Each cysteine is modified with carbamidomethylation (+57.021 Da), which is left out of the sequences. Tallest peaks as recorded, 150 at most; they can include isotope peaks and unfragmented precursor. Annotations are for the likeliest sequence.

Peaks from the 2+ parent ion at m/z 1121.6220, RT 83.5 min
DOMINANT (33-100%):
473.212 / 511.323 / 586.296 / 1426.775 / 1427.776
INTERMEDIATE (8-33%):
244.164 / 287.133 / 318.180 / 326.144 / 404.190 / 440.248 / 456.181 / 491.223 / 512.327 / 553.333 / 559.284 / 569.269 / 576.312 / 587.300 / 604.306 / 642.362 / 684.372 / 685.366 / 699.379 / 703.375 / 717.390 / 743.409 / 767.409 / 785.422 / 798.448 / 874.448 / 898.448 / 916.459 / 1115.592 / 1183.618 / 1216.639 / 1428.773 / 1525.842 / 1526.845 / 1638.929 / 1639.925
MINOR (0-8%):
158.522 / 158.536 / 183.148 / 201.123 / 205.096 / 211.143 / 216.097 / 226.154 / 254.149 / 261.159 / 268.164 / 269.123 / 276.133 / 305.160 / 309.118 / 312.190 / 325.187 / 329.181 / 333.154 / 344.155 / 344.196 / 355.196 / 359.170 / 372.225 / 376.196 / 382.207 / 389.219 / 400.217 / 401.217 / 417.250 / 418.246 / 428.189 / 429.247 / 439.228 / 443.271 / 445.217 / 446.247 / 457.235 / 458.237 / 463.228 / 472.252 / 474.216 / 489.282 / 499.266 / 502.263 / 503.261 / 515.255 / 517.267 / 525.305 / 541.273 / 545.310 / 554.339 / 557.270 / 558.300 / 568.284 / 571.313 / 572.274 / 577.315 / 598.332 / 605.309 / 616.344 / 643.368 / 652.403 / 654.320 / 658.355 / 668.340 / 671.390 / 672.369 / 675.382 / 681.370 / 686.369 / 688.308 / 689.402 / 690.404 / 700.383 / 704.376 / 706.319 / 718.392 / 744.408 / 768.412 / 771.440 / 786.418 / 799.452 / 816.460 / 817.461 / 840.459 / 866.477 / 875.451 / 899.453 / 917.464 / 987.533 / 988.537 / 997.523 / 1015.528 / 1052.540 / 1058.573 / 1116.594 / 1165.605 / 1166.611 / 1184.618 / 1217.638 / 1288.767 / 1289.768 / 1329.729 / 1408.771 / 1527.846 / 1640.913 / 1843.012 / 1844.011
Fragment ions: y2 +PK (244.164), y5 +PGL (511.323), y6 +M (642.362), y7 +T (743.409), y8 +M (874.448), y9 +I (987.533), y10 +A (1058.573), y11 +G (1115.592), y11++ (558.300), y12 +T (1216.639), y13 +I (1329.729), y14 +P (1426.775), y15 +V (1525.842), y16 +I (1638.929), y18 +GF (1843.012), b2 +LS (201.123), b4 +AG (329.181), b5 +A (400.217), b6 +G (457.235), b7 +F (604.306), b8 +I (717.390), b9 +V (816.460), y2-H2O (226.154), y14-H2O (1408.771), b3-H2O (254.149), b5-H2O (382.207), b6-H2O (439.228), b7-H2O (586.296), b8-H2O (699.379), b9-H2O (798.448), a5 (372.225), a6 (429.247), a7 (576.312), int. PI-CO (183.148), int. GF (205.096), int. PI (211.143), int. SAG (216.097), int. FI (261.159), int. PGL (268.164), int. AGF (276.133), int. SAGA (287.133), int. PIT (312.190), int. GFI (318.180), int. GAGF (333.154), int. AGFI (389.219), int. GFIV (417.250), int. PITGA (440.248), int. PITGAI (553.333), y5 M+1 (512.327), int. PITGAI M+1 (554.339), a7 M+1 (577.315), b7-H2O M+1 (587.300), b7 M+1 (605.309), y6 M+1 (643.368), b8-H2O M+1 (700.383), b8 M+1 (718.392), y7 M+1 (744.408), b9-H2O M+1 (799.452), b9 M+1 (817.461), y8 M+1 (875.451), y9 M+1 (988.537), y11 M+1 (1116.594), y12 M+1 (1217.638), y14 M+1 (1427.776), y14 M+2 (1428.773), y15 M+1 (1526.845), y15 M+2 (1527.846), y16 M+1 (1639.925), y18 M+1 (1844.011)
Candidates, best first:
- LSAGAGFIVPITGAIMTMPGLPK [confident]
Molecular formula: C103H172N24O27S2
Share of listed intensity explained: 62%
Bonds covered: 17 of 22
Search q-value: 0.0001
Order not fixed by the main ion series: L1-S2, A3-G4, P19-L21, P22-K23

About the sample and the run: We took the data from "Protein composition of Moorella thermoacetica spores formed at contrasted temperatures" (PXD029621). The sample material stems from Moorella thermoacetica ATCC 39073. Recorded for this sample: strain: ATCC 39073; material: spores; treatment: sporulation at 55 °C; medium: meat liver agar; extract: total spore protein extract. The peptides come from proteins digested with trypsin. The measurements used Exactive Plus as the mass spectrometer and HCD for fragmentation.